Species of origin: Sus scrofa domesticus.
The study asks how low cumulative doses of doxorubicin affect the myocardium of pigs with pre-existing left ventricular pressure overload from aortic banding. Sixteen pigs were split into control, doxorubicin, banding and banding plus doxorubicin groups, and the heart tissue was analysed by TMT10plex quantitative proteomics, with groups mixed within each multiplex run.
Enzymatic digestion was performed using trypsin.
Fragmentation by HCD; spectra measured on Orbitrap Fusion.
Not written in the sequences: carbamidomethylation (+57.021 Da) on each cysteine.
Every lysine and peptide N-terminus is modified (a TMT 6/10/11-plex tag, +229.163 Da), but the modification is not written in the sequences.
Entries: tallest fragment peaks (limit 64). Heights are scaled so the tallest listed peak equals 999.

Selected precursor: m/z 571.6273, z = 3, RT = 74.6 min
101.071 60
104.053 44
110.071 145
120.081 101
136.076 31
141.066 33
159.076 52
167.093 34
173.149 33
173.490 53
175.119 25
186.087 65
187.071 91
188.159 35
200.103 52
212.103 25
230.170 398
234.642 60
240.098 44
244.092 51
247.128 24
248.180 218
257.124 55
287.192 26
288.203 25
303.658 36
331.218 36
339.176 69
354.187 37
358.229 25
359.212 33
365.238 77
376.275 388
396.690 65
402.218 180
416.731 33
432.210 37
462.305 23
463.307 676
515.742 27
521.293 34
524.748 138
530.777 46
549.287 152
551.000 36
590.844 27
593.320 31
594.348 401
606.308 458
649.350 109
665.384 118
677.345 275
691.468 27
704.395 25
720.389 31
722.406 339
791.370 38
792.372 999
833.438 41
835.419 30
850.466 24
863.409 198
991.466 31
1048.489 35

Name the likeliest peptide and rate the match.
GDFGADAQGAMSK (99%)

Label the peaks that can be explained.
101.071 is imm(Q); 104.053 is imm(M); 120.081 is imm(F); 159.076 is internal AD-CO; 186.087 is internal QG; 187.071 is internal AD; 200.103 is internal AQ; 230.170 is whole tag; 244.092 is internal GAD; 257.124 is internal AQG; 287.192 is b1; 376.275 is y1; 402.218 is b2; 416.731 is y6-H2O 2+; 463.307 is y2; 521.293 is a3; 549.287 is b3; 594.348 is y3; 606.308 is b4; 649.350 is a5; 665.384 is y4; 677.345 is b5; 704.395 is y5-H2O; 722.406 is y5; 792.372 is b6; 833.438 is y6-NH3; 835.419 is a7; 850.466 is y6; 863.409 is b7; 991.466 is b8; 1048.489 is b9

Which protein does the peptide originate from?
Myoglobin (MB, P02189), residues 122 to 134 (other genes whose proteins hold it: 4).

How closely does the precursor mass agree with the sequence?
m/z (calc) = 571.6274; error = -0.3 ppm.